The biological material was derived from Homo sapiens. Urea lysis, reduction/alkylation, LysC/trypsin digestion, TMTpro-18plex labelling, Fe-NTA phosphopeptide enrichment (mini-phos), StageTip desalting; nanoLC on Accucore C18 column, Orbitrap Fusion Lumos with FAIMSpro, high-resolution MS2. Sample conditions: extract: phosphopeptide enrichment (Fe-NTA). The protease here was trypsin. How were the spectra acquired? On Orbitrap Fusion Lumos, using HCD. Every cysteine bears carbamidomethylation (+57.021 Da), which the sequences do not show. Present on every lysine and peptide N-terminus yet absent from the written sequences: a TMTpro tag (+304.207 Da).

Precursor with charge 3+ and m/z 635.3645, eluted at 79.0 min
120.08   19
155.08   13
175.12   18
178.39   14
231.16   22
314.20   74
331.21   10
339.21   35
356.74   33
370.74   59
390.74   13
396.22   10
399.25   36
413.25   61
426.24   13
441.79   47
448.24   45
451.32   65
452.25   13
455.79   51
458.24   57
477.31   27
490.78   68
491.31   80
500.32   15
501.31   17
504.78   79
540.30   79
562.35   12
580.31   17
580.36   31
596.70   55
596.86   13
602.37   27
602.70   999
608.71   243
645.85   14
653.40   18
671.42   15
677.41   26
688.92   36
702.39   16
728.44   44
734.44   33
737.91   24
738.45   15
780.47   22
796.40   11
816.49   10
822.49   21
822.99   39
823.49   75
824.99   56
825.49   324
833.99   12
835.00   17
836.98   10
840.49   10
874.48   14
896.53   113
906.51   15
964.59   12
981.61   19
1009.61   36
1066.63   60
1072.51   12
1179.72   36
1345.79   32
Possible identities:
#1 RPS[Phospho]LGLAPGGLAVVGR - confident, 99%
Monoisotopic mass: 1903.0729 Da | Mass error: -0.7 ppm | Bonds covered: 14 of 15 | Protein match: Protein Wiz (WIZ, O95785) | Protein positions: 1478-1493 | Organism: Homo sapiens
Explained peaks: 155.08 (internal PG), 175.12 (y1), 231.16 (b1 2+), 314.20 (b3-H3PO4 2+), 331.21 (y3), 370.74 (b4-H3PO4 2+), 396.22 (internal PGGLA), 399.25 (b5-H3PO4 2+), 413.25 (y9 2+), 448.24 (b5 2+), 455.79 (b6-H3PO4 2+), 491.31 (b7-H3PO4 2+), 501.31 (y5), 504.78 (b6 2+), 540.30 (b7 2+), 580.31 (b8-NH3 2+), 596.86 (b10-H3PO4 2+), 602.70 (precursor-H3PO4 3+), 645.85 (b10 2+), 653.40 (b11-H3PO4 2+), 671.42 (y7), 688.92 (b12-H3PO4 2+), 702.39 (b11 2+), 728.44 (y8), 737.91 (b12 2+), 738.45 (b13-H3PO4 2+), 825.49 (y9), 836.98 (b14 2+), 896.53 (y10), 981.61 (b7-H3PO4), 1009.61 (y11), 1066.63 (y12), 1179.72 (y13), 1345.79 (y15-H3PO4)